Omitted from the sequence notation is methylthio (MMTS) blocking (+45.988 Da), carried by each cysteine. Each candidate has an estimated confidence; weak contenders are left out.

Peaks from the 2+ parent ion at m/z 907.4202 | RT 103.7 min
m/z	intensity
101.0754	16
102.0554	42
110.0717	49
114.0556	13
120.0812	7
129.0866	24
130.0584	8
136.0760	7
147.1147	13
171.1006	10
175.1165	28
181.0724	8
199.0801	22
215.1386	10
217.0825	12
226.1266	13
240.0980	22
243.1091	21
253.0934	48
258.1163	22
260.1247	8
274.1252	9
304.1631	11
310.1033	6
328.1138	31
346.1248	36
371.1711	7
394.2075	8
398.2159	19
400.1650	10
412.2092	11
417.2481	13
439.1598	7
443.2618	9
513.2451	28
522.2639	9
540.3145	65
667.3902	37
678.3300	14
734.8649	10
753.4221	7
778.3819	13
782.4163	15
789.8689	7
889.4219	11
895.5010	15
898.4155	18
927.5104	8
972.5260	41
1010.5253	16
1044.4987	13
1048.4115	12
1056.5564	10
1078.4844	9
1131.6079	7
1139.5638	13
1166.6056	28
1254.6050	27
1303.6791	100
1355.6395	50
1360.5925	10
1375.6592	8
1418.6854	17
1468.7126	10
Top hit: ESEITDEDIDHILER
Confidence in the match: very likely
Modified residues: none; Chemical formula: C75H120N20O32; Calculated monoisotopic mass: 1812.8378 Da; Error: -6.6 ppm; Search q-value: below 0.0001; Precursor neutral mass: 1812.826 Da; Order not fixed by the main ion series: E1-S2, H11-I12
Labelled peaks:
175.1165	y1
304.1631	y2
417.2481	y3
667.3902	y5
782.4163	y6
895.5010	y7
1010.5253	y8
1139.5638	y9
1254.6050	y10
1355.6395	y11
678.3300	y11^2+
1468.7126	y12
734.8649	y12^2+
217.0825	b2
346.1248	b3
328.1138	b3-H2O
102.0554	a1
898.4155	precursor-H2O^2+
110.0717	H immonium

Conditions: The sample comes from Gallus gallus. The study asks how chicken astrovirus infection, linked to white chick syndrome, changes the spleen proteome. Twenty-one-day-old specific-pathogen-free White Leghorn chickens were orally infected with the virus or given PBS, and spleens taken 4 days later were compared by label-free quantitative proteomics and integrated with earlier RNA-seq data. Proteolytic enzyme: trypsin. For these measurements the instrument was Q Exactive.